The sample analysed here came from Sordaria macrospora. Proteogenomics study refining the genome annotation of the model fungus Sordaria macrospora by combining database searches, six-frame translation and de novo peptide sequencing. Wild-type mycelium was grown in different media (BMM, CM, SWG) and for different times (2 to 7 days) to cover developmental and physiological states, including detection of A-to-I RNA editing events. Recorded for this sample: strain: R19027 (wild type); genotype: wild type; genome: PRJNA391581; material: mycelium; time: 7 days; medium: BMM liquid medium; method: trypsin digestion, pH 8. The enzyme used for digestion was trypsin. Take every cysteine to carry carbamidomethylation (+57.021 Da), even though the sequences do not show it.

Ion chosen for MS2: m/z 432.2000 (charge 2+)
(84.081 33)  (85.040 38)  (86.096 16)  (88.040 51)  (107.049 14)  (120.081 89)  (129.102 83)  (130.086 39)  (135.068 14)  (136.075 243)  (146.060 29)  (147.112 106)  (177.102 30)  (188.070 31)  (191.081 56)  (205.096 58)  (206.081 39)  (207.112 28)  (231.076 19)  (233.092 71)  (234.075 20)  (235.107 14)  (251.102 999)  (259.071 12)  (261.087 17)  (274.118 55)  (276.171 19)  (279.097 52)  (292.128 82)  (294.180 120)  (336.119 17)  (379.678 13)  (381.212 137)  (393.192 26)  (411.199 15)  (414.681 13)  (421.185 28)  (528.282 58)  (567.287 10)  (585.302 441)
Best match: DYGFSFK
Assignment confidence: 99%
Formula: C42H54N8O12
Calculated mass: 862.3861 Da
Precursor mass error: -0.8 ppm
Cleavages seen: 5 of 6
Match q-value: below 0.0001
Protein match: Glutathione reductase (SMACR_04094, A0A8S8ZM05)
Position in protein: 107-113
Neutral mass: 862.385 Da
Order taken from the database: D1-Y2
Fragment ions:
- K-NH3 immonium, 84.081
- a1, 88.040
- F immonium, 120.081
- y1-H2O, 129.102
- y1-NH3, 130.086
- Y immonium, 136.075
- y1, 147.112
- internal GF-CO, 177.102
- internal GF, 205.096
- internal FS-CO, 207.112
- internal FS, 235.107
- a2, 251.102
- b2-H2O, 261.087
- internal GFS-H2O, 274.118
- y2-H2O, 276.171
- b2, 279.097
- internal GFS, 292.128
- y2, 294.180
- b3, 336.119
- y3, 381.212
- y4, 528.282
- y5-H2O, 567.287
- y5, 585.302